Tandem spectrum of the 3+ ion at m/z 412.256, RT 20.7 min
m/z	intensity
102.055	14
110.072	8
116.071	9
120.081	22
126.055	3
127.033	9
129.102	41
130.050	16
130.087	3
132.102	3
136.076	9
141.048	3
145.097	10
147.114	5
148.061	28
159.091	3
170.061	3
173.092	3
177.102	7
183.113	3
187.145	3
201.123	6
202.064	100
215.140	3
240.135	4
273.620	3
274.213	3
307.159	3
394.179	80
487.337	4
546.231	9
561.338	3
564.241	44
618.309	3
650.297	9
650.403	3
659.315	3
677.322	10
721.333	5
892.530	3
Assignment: LTKEIYAKLR, probable
Molecular formula: C57H99N15O15 | Calculated monoisotopic mass: 1233.7445 Da | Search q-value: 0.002 | Observed mass: 1233.746 Da | Order not shown by the fragments: E4-I5, A7-R10
Peak annotations:
mz,ion
102.055,imm(E)
136.076,imm(Y)
487.337,y(4)
892.530,y(7)
187.145,a(2)
561.338,y(9) 2+
650.403,y(5)
215.140,b(2)

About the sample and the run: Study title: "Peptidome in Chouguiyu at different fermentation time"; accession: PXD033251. Origin (species): Siniperca chuatsi. Sample conditions: material: fermented fish (Chouguiyu); treatment: spontaneous fermentation; time: 8 days fermentation; extract: peptide extract (0.01 M HCl, ethanol deproteinised). The peptides were measured without protease digestion. For these measurements the instrument was Q Exactive HF and fragmentation was done by HCD.